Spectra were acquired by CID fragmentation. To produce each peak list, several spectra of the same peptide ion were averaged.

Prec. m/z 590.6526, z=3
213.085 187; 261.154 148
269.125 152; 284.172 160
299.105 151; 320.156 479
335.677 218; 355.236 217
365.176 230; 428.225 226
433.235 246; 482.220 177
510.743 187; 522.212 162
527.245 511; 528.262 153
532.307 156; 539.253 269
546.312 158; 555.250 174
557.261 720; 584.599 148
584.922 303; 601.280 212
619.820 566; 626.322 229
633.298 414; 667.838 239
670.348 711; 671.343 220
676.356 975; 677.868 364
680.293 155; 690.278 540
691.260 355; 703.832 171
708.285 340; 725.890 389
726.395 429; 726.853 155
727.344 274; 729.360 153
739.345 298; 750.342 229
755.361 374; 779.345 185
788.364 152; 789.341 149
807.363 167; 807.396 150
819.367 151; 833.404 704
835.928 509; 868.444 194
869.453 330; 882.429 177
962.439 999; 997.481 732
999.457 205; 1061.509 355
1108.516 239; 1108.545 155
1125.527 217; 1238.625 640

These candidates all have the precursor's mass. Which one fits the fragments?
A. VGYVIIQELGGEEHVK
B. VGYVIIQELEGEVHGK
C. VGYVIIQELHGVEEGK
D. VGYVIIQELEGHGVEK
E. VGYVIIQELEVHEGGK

Option E, VGYVIIQELEVHEGGK. Matched b and y ions: 11 for A, 12 for B, 11 for C, 12 for D and 14 for E.

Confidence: 99%
Assignments:
| m/z | ion |
|---|---|
| 261.15 | y3 |
| 527.25 | y5 |
| 626.32 | y6 |
| 755.36 | y7 |
| 868.44 | y8 |
| 997.48 | y9 |
| 1125.53 | y10 |
| 1238.63 | y11 |
| 619.82 | y11^2 |
| 676.36 | y12^2 |
| 725.89 | y13^2 |
| 835.93 | y15^2 |
| 320.16 | b3 |
| 532.31 | b5 |
| 1108.52 | y10-NH3 |
| 667.84 | y12-NH3^2 |
| 433.24 | internal GYVI |
| 726.40 | y13^2+i |